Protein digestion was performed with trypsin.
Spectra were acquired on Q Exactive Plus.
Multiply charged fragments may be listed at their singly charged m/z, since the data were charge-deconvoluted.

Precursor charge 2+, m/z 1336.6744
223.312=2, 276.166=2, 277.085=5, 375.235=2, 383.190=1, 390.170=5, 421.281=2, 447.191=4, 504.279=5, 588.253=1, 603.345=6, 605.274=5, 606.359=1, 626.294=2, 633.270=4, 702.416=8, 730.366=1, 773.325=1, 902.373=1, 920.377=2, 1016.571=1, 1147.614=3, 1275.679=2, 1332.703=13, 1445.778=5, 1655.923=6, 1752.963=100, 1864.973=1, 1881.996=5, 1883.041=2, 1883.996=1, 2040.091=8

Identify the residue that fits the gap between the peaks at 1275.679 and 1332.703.
A difference of 57.024 is observed; it matches glycine (G), residue mass 57.021.

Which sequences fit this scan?
M[+15.9949]ELGWGTEPPLLGQMNTVVVEVTR
ID confidence: 0.99

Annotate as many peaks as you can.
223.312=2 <unassigned>, 276.166=2 <y2+>, 277.085=5 <b2+>, 375.235=2 <y3+>, 383.190=1 <b4-CH4SO+>, 390.170=5 <b3+>, 421.281=2 <internal PPLL>, 447.191=4 <b4+>, 504.279=5 <y4+>, 588.253=1 <unassigned>, 603.345=6 <y5+>, 605.274=5 <a5+>, 606.359=1 <internal PPLLGQ>, 626.294=2 <b6-CH4SO+>, 633.270=4 <b5+>, 702.416=8 <y6+>, 730.366=1 <unassigned>, 773.325=1 <b7-H2O+>, 902.373=1 <b8-H2O+>, 920.377=2 <b8+>, 1016.571=1 <y9+>, 1147.614=3 <y10+>, 1275.679=2 <y11+>, 1332.703=13 <y12+>, 1445.778=5 <y13+>, 1655.923=6 <y15+>, 1752.963=100 <y16+>, 1864.973=1 <y17-NH3+>, 1881.996=5 <y17+>, 1883.041=2 <unassigned>, 1883.996=1 <unassigned>, 2040.091=8 <y19+>

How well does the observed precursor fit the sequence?
The m/z should be 1336.6748 in theory, so the error is -0.3 ppm.

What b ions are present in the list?
b2, b3, b4, b5 and b8.